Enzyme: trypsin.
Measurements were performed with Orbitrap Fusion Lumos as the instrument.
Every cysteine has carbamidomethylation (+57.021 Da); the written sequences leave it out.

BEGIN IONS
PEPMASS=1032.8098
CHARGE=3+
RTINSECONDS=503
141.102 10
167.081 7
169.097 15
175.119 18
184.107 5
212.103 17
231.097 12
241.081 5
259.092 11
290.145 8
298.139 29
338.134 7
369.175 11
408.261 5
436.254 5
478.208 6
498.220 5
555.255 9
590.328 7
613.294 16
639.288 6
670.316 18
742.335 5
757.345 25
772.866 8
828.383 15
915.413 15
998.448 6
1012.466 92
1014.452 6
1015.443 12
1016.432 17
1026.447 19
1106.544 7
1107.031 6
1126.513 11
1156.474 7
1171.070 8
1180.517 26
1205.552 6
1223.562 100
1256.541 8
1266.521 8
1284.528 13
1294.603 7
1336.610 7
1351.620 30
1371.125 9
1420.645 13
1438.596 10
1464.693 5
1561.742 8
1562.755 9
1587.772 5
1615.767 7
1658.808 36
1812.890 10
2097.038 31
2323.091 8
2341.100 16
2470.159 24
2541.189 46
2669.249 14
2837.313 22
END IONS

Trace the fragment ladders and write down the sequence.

In neutral form, the 3+ precursor at m/z 1032.8098 has a mass of 3095.408 Da.

The y ions, taken from the C-terminus, build up from water plus a proton (19.018):
y1 175.119: +156.101 = R
y2 290.145: +115.026 = D
y? 613.294: +323.149 = possibly H + W (order not shown)
y? 670.316: +57.022 = G
y? 757.345: +87.029 = S
y? 828.383: +71.038 = A
y? 915.413: +87.030 = S
y? 1012.466: +97.053 = P
y? 1126.513: +114.047 = N
y? 1223.562: +97.049 = P
y? 1294.603: +71.041 = A
y? 1351.620: +57.017 = G
y? 1464.693: +113.073 = L/I
y? 1561.742: +97.049 = P
y? 1658.808: +97.066 = P
y? 1812.890: +154.082 = possibly G + P (order not shown)
y? 2097.038: +284.148 = possibly Q + R (order not shown)
y? 2341.100: +244.062 = possibly D + E (order not shown)
y? 2470.159: +129.059 = E
y? 2541.189: +71.030 = A
Final y -> MH+: 555.23 = a gap, not read here

From a start of one proton (1.007), the b ions read from the N-terminal end:
b2 259.092: +258.085 = a mass that would fit E + E
b? 1156.474: +897.382 = a gap, not read here
b? 1284.528: +128.054 = Q
b? 1438.596: +154.068 = possibly G + P (order not shown)

From b 259.092, y 2541.189 and the neutral mass: 297.14 = a gap, not read here
From b 1156.474, y 2097.038 and the neutral mass: 156.09 = R

Reading, N- to C-terminus: {258.085}{297.14}AE{244.062}RQ{154.068}PPLGAPNPSASG{323.149}DR (unresolved stretches are given as masses). L stands for leucine or isoleucine, which have the same mass.

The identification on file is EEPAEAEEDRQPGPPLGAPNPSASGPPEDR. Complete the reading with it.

EE accounts for the 258.085 gap (calc. 258.085).
PAE accounts for the 297.14 gap (calc. 297.132).
ED accounts for the 244.062 gap (calc. 244.070).
PG accounts for the 154.068 gap (calc. 154.074).
PPE accounts for the 323.149 gap (calc. 323.148).
Calculated mass 3095.407 Da; observed 3095.408 Da.

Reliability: 99%
Identified fragments: 175.119 y1, 290.145 y2, 613.294 y5, 670.316 y6, 757.345 y7, 828.383 y8, 915.413 y9, 1012.466 y10, 1126.513 y11, 1223.562 y12, 1294.603 y13, 1351.620 y14, 1464.693 y15, 1561.742 y16, 1658.808 y17, 1812.890 y19, 2097.038 y21, 1106.544 y22^2, 2341.100 y23, 1171.070 y23^2, 2470.159 y24, 2541.189 y25, 1371.125 y27^2, 259.092 b2, 1156.474 b10, 1284.528 b11, 1438.596 b13, 498.220 y10-NH3^2, 1205.552 y12-H2O, 639.288 y13-NH3^2, 772.866 y16-NH3^2, 241.081 b2-H2O, 338.134 b3-H2O, 1266.521 b11-H2O, 231.097 a2, 1256.541 a11, 141.102 internal PA-CO, 169.097 internal PA, 184.107 internal PN-CO, 212.103 internal PN, 298.139 internal EPA, 369.175 internal PAEA, 436.254 internal PPLGA, 1562.755 y16 13C